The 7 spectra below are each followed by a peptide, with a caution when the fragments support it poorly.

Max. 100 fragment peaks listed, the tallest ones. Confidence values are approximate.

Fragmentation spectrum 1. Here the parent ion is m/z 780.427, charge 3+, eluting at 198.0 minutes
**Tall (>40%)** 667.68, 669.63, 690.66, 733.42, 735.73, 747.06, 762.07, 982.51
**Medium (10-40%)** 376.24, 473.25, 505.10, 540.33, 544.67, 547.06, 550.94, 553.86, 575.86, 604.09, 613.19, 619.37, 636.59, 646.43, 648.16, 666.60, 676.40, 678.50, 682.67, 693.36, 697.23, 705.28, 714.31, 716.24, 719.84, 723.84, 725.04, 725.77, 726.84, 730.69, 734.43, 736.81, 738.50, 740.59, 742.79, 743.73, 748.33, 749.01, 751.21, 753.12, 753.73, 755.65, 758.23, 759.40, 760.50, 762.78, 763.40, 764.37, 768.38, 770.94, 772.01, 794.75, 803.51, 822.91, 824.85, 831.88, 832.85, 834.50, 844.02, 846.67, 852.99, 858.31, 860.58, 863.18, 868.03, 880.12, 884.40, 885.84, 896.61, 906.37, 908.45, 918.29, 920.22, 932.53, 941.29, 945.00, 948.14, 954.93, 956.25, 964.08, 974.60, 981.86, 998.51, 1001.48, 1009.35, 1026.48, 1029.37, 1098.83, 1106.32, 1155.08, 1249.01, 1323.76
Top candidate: [TMT6plex]-GGSFSGALTVTDGLLGGNEK[TMT6plex] at M+1, very likely, 90%
Chemical formula: C96[13C]8H170N24[15N]2O34
Cleavages seen: 10 of 19
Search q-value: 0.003
Observed mass: 2338.259 Da (M+1 peak)
Order not fixed by the main ion series: G2-L8, T11-G13, N18-E19
What each peak is: 376.24 [y1 +K[TMT6plex]], 619.37 [y3 +NE], 676.40 [y4 +G], 733.42 [y5 +G], 846.67 [y6 +L], 666.60 [y11++], 1026.48 [y19++], 906.37 [b8], 553.86 [b10++ +TV], 690.66 [b13++ +TDG], 747.06 [b14++ +L], 803.51 [b15++ +L], 831.88 [b16++ +G], 860.58 [b17++ +G], 998.51 [y18++ or y8-H2O], 734.43 [y5 isotope]

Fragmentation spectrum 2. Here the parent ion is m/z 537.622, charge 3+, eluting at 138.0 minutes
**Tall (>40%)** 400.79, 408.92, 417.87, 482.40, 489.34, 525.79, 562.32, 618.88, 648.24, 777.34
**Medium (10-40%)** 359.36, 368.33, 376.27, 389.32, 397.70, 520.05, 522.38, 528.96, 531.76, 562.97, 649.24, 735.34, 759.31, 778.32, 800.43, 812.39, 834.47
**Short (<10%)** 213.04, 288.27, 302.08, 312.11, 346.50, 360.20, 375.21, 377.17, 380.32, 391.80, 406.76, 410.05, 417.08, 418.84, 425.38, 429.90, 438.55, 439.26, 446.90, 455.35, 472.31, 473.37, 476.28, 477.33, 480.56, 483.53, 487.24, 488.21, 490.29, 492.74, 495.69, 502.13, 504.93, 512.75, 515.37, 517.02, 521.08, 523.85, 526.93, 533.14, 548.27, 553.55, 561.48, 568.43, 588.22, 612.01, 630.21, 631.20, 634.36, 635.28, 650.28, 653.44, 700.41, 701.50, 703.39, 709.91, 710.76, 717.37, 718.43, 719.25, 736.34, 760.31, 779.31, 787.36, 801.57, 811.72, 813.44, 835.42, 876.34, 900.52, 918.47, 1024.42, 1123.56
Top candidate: [TMT6plex]-SAVFTVEN[Deamidated]GSTIR, near certain, 99%
Chemical formula: C67[13C]4H116N17[15N]O24
Cleavages seen: 8 of 12
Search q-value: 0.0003
Protein: Kynurenine/alpha-aminoadipate aminotransferase, mitochondrial (Aadat, Q64602)
Observed mass: 1609.844 Da
Order not fixed by the main ion series: S1-V3, S10-T11, I12-R13
What each peak is: 288.27 [y2 +IR], 476.28 [y4 +ST], 533.14 [y5 +G], 777.34 [y7 +EN[Deamidated]], 876.34 [y8 +V], 489.34 [y9++ +T], 562.97 [y10++ +F], 487.24 [b3 +[TMT6plex]-SAV], 634.36 [b4 +F], 735.34 [b5 +T], 368.33 [b5++], 834.47 [b6 +V], 417.87 [b6++], 482.40 [b7++ +E], 568.43 [b9++ +N[Deamidated]G], 759.31 [y7-H2O], 408.92 [b6-H2O++], 389.32 [y3 or y7++], 648.24 [y6 or y12++], 531.76 [precursor-H2O+++], 477.33 [y4 isotope], 635.28 [b4 isotope], 736.34 [b5 isotope], 760.31 [y7-H2O isotope], 778.32 [y7 isotope], 835.42 [b6 isotope]

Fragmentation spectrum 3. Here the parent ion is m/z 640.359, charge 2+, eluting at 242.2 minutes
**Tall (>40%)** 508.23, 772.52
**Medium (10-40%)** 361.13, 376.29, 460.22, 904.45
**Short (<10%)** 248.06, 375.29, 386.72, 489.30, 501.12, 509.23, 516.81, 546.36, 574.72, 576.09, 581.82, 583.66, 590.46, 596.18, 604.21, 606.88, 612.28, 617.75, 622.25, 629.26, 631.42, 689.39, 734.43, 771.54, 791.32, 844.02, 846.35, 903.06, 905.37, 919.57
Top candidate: [TMT6plex]-MM[Oxidation]PEGIK[TMT6plex], near certain, 99%
Chemical formula: C50[13C]8H100N10[15N]2O15S2
Cleavages seen: 5 of 6
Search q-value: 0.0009
Protein: Pre-mRNA-processing-splicing factor 8 (Prpf8, G3V6H2)
Observed mass: 1278.703 Da
Order not fixed by the main ion series: P3-E4
What each peak is: 376.29 [y1 +K[TMT6plex]], 489.30 [y2 +I], 546.36 [y3 +G], 772.52 [y5 +PE], 386.72 [y5++], 919.57 [y6 +M[Oxidation]], 460.22 [y6++], 361.13 [b1 +[TMT6plex]-M], 508.23 [b2 +M[Oxidation]], 791.32 [b5 +PEG], 904.45 [b6 +I], 631.42 [precursor-H2O++], 509.23 [b2 isotope], 905.37 [b6 isotope]

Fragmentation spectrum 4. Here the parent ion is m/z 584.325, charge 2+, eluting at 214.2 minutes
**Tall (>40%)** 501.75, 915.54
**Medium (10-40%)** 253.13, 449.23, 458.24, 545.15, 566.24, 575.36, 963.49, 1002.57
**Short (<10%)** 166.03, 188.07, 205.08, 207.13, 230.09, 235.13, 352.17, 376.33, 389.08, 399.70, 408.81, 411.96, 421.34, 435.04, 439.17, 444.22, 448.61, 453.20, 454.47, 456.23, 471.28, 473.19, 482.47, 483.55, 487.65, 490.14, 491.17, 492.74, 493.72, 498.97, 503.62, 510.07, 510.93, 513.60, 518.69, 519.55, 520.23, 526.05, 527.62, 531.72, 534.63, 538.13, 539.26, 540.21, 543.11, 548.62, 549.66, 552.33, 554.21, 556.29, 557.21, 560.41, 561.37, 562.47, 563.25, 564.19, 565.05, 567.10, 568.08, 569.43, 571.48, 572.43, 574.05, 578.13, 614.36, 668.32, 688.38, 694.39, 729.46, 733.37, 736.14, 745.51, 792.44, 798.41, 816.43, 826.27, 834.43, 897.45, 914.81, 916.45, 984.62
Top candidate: [TMT6plex]-TLGLDSVSF, near certain, 99%
Chemical formula: C50[13C]4H87N10[15N]O17
Cleavages seen: 6 of 8
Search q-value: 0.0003
Observed mass: 1166.635 Da
Order not fixed by the main ion series: T1-L2, G3-L4
What each peak is: 253.13 [y2 +SF], 439.17 [y4 +SV], 554.21 [y5 +D], 444.22 [b2 +[TMT6plex]-TL], 614.36 [b4 +GL], 729.46 [b5 +D], 816.43 [b6 +S], 915.54 [b7 +V], 1002.57 [b8 +S], 235.13 [y2-H2O], 798.41 [b6-H2O], 897.45 [b7-H2O], 984.62 [b8-H2O], 575.36 [precursor-H2O++], 916.45 [b7 isotope]

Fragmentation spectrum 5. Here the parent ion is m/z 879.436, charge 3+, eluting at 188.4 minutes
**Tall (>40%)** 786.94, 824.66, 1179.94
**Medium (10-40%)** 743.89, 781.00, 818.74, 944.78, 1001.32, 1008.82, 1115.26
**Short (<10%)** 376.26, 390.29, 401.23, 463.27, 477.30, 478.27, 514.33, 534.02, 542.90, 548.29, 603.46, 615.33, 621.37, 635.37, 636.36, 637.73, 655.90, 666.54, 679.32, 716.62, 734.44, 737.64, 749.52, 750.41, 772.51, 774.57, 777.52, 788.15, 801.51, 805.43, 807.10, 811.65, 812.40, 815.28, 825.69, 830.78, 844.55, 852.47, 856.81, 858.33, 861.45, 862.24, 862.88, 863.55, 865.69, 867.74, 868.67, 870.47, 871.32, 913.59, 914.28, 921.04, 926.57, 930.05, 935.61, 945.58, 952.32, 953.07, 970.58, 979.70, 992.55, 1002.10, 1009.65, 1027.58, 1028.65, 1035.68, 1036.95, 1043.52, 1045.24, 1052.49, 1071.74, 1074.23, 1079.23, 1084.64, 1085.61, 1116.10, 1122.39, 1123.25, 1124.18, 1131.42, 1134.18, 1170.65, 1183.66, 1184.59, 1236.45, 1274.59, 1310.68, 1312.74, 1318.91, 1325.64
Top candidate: [TMT6plex]-LASGGPVDTGPEYQQEVDRELF, near certain, 99%
Chemical formula: C113[13C]4H179N28[15N]O40
Cleavages seen: 8 of 21
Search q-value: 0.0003
Protein: ATP synthase peripheral stalk subunit F6, mitochondrial (Atp5pf, P21571)
Observed mass: 2635.286 Da
Order not fixed by the main ion series: L1-V7, P11-V17, D18-R19
What each peak is: 679.32 [y5], 913.59 [y15++], 926.57 [b8], 1027.58 [b9 +T], 1084.64 [b10 +G], 979.70 [b17++], 1115.26 [b19++ +DR], 1179.94 [b20++ +E], 1236.45 [b21++ +L], 1028.65 [b9 isotope], 1085.61 [b10 isotope]

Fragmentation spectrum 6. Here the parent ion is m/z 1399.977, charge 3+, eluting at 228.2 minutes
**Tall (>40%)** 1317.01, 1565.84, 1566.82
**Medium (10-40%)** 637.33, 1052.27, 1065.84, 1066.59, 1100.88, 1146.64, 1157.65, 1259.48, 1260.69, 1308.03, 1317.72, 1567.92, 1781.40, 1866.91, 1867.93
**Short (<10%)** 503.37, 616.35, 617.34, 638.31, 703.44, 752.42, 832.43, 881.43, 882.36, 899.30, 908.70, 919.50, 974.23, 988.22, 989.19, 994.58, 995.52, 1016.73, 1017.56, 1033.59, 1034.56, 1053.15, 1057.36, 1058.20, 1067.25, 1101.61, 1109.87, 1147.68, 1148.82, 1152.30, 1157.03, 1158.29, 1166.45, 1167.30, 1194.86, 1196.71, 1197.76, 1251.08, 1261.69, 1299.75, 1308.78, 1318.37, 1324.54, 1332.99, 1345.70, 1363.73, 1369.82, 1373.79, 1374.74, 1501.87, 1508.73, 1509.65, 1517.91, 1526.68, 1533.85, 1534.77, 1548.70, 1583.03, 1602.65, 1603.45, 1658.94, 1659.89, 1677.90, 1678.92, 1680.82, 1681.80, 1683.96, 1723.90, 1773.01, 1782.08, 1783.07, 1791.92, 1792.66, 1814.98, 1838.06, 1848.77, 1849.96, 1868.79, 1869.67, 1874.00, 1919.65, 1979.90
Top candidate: [TMT6plex]-MAAISESNIN[Deamidated]LC[Carbamidomethyl]GSHC[Carbamidomethyl]GVSIGEDGPSQMALEDLAMFR, likely, 70% or [TMT6plex]-MAAISESN[Deamidated]INLC[Carbamidomethyl]GSHC[Carbamidomethyl]GVSIGEDGPSQMALEDLAMFR, long shot, 20%
Protein: Transketolase (Tkt, P50137)
Observed mass: 4196.909 Da
What each peak is (top candidate): 637.33 [y5], 752.42 [y6 +D], 881.43 [y7 +E], 994.58 [y8 +L], 1196.71 [y10 +MA], 1508.73 [y13 +PSQ], 1565.84 [y14 +G], 1680.82 [y15 +D], 1866.91 [y17 +GE], 1979.90 [y18 +I], 1260.69 [y23++], 1526.68 [y28++], 1683.96 [y31++ +SNI], 503.37 [b3 +[TMT6plex]-MAA], 616.35 [b4 +I], 703.44 [b5 +S], 832.43 [b6 +E], 919.50 [b7 +S], 1033.59 [b8 +N], 1146.64 [b9 +I], 1066.59 [b18++], 1259.48 [b22++], 1317.01 [b23++ +D], 1345.70 [b24++ +G], 1501.87 [b27++ +PSQ], 1723.90 [b31++], 1781.40 [b32++ +D], 1838.06 [b33++ +L], 1157.65 [b20-H2O++], 1308.03 [b23-H2O++], 617.34 [b4 isotope], 638.31 [y5 isotope], 995.52 [y8 isotope], 1034.56 [b8 isotope], 1147.68 [b9 isotope], 1197.76 [y10 isotope], 1509.65 [y13 isotope], 1566.82 [y14 isotope], 1681.80 [y15 isotope], 1867.93 [y17 isotope]

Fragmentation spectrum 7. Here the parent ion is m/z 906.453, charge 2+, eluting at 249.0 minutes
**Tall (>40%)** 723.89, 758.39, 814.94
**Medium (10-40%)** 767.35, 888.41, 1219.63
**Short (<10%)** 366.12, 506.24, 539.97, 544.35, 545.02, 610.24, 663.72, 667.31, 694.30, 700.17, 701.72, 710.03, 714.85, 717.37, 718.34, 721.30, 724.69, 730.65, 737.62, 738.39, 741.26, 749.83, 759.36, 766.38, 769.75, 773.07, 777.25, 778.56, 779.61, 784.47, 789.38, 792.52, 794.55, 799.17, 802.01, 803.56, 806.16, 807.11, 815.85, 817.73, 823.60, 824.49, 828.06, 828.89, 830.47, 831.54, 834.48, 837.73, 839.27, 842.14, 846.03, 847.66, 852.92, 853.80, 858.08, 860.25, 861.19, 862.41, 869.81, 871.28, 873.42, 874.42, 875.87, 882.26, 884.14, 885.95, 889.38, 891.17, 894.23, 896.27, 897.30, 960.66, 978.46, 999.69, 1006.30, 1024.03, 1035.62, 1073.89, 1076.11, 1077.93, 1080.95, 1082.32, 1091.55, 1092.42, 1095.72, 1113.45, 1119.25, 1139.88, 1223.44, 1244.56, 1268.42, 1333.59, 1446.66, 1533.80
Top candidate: [TMT6plex]-DDEQNFIQNLSLF, very likely, 90%
Chemical formula: C78[13C]4H123N18[15N]O27
Cleavages seen: 7 of 12
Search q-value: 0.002
Protein: Exportin-1 (Xpo1, Q80U96)
Observed mass: 1810.891 Da
Order not fixed by the main ion series: D1-Q4, N5-F6, L12-F13
What each peak is: 834.48 [y7], 717.37 [b4], 978.46 [b6 +NF], 1091.55 [b7 +I], 1219.63 [b8 +Q], 1333.59 [b9 +N], 1446.66 [b10 +L], 1533.80 [b11 +S], 897.30 [precursor-H2O++], 718.34 [b4 isotope], 1092.42 [b7 isotope]

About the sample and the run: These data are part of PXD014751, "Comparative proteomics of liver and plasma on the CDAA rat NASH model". The sample was taken from Rattus norvegicus. The sample: strain: Han Wistar (RjHan:WI); time: 12 weeks on diet; diet: CDAA and CSAA animals mixed in one TMT plex. Digestion: trypsin. Data were collected with CID fragmentation on Orbitrap Fusion Lumos. Fragment tolerance: 0.5 m/z.